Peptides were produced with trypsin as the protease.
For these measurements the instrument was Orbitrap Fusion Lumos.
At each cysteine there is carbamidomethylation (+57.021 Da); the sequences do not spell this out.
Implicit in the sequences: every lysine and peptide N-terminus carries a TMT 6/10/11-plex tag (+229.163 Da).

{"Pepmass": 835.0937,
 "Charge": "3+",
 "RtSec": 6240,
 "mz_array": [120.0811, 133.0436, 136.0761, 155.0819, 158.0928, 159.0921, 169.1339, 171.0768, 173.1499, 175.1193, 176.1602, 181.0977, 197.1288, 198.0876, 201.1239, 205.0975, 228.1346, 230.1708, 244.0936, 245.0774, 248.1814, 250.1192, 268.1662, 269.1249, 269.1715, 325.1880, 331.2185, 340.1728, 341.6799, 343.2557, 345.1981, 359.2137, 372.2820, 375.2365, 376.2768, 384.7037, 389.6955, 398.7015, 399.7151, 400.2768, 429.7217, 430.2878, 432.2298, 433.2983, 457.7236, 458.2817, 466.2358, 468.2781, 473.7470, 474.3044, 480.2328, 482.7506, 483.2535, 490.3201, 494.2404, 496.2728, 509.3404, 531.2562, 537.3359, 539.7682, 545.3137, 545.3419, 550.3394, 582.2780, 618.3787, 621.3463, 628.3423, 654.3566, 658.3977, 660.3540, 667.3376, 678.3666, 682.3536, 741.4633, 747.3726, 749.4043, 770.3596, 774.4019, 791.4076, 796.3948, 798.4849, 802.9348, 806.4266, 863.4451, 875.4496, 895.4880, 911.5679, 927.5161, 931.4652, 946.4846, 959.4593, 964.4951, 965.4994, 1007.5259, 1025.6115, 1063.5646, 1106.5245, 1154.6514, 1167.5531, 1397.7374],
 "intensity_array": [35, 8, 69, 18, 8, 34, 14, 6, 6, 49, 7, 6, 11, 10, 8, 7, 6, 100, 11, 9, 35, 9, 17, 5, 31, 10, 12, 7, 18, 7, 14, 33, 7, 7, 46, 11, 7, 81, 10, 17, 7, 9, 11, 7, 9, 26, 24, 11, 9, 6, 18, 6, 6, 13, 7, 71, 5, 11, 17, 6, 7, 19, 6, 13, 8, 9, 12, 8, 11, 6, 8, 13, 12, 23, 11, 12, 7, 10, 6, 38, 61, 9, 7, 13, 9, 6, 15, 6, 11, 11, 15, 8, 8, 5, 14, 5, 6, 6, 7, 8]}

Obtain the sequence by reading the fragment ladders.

From precursor m/z 835.0937 and charge 3+, the neutral mass comes to 2502.259 Da.

Series: y; read from: C-terminus; start: water plus a proton (19.018):
y1 175.1193: +156.1015 = R
y3 375.2365: +200.1172 = a gap, perhaps L/I + S, or T + V
y4 474.3044: +99.0679 = V
y5 545.3419: +71.0375 = A
y7 741.4633: +196.1214 = a gap, perhaps P + V
y8 798.4849: +57.0216 = G
y9 911.5679: +113.0830 = L/I
y10 1025.6115: +114.0436 = N
y11 1154.6514: +129.0399 = E
y? 1397.7374: +243.0860 = a gap, perhaps D + Q, or E + N, or G + W
MH+ exceeds the last y ion by 1105.53, corresponding to a gap that this step does not resolve

b series, read from the N-terminus, beginning at a proton (1.007):
b1 359.2137: +358.2064 = E with the terminal +229.16
b2 496.2728: +137.0591 = H
b3 682.3536: +186.0808 = W
b4 796.3948: +114.0412 = N
b5 959.4593: +163.0645 = Y
b6 1106.5245: +147.0652 = F

These steps get as far as EHWNYF[243.0860]ENLG[196.1214]AV[200.1172]R, leaving the gaps open. Any L could be I.

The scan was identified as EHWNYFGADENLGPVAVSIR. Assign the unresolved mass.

The gap of 243.0860 is GAD, calculated 243.086.
The gap of 196.1214 is PV, calculated 196.121.
The gap of 200.1172 is SI, calculated 200.116.
Whole peptide: calculated 2502.249 Da, measured 2502.259.

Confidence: 0.99
Annotated peaks: 230.1708 = intact tag; 398.7015 = b4++; 496.2728 = b2+; 136.0761 = immonium Y; 798.4849 = y8+; 175.1193 = y1+; 796.3948 = b4+; 120.0811 = immonium F; 159.0921 = immonium W; 359.2137 = b1+; 741.4633 = y7+; 545.3419 = y5+; 480.2328 = b5++; 341.6799 = b3++; 155.0819 = internal GP; 268.1662 = internal LGP; 911.5679 = y9+; 959.4593 = b5+; 169.1339 = internal PV-CO; 1025.6115 = y10+; 582.2780 = b7++; 682.3536 = b3+; 331.2185 = a1+; 197.1288 = internal PV; 468.2781 = a2+; 931.4652 = a5+; 244.0936 = internal EN; 325.1880 = internal GPVA; 245.0774 = internal DE; 158.0928 = y1-NH3+; 1397.7374 = y14+; 201.1239 = internal SI; 654.3566 = a3+; 205.0975 = internal FG; 389.6955 = b4-H2O++; 375.2365 = y3+; 474.3044 = y4+; 1154.6514 = y11+; 228.1346 = internal NL; 1106.5245 = b6+